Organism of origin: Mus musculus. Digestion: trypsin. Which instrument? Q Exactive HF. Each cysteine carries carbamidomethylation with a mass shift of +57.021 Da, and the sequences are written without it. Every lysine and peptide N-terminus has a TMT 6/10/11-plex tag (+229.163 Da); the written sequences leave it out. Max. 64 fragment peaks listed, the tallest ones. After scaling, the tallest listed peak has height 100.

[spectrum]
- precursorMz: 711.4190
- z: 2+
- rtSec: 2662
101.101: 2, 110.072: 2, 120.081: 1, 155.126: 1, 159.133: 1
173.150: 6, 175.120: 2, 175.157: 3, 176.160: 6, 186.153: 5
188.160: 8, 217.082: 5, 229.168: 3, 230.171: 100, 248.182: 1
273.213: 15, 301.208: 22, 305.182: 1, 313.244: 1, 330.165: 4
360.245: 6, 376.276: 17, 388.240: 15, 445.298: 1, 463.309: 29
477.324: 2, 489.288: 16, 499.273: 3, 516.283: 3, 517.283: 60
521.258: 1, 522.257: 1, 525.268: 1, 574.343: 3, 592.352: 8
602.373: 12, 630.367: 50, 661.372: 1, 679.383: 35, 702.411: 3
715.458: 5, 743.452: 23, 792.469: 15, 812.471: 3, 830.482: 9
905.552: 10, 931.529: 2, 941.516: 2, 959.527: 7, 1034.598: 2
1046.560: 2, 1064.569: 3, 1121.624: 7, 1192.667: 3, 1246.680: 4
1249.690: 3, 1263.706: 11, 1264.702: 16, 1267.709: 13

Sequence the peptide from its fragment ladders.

Precursor at m/z 711.4190 and 2+, hence neutral mass 1420.823 Da.

y series (read from the C-terminus; start 19.018, water plus a proton):
y1 376.276: +357.258 = K(+229.16)
y2 463.309: +87.033 = S
y3 592.352: +129.043 = E
y4 679.383: +87.031 = S
y5 792.469: +113.086 = L/I
y6 905.552: +113.083 = L/I
y7 1034.598: +129.046 = E
y8 1121.624: +87.026 = S
Going from the last y ion to the whole peptide (MH+): 300.21 = A with the terminal +229.16

b series, read from the N-terminus, starting from a proton (1.007):
b1 301.208: +300.201 = A with the terminal +229.16
b2 388.240: +87.032 = S
b3 517.283: +129.043 = E
b4 630.367: +113.084 = L/I
b5 743.452: +113.085 = L/I
b6 830.482: +87.030 = S
b7 959.527: +129.045 = E
b8 1046.560: +87.033 = S
Beyond the last b ion, up to the whole peptide (MH+, less water): 357.26 = K(+229.16)

The peptide that matches is ASELISESK, with a calculated mass of 1420.818 Da. The mass differences alone cannot distinguish L from I.

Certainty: confident, 99%
Fragment assignments: tag ion 230.171 | b3 517.283 | b4 630.367 | y4 679.383 | y2 463.309 | b5 743.452 | b1 301.208 | y1 376.276 | a3 489.288 | b2 388.240 | y5 792.469 | a1 273.213 | a4 602.373 | y6 905.552 | b6 830.482 | y3 592.352 | y8 1121.624 | b7 959.527 | a2 360.245 | a5 715.458 | int(SE) 217.082 | int(SEL) 330.165 | precursor-H2O++ 702.411 | y3-H2O 574.343 | b6-H2O 812.471 | b3-H2O 499.273 | b7-H2O 941.516 | a7 931.529 | b8 1046.560 | y7 1034.598 | y2-H2O 445.298 | y4-H2O 661.372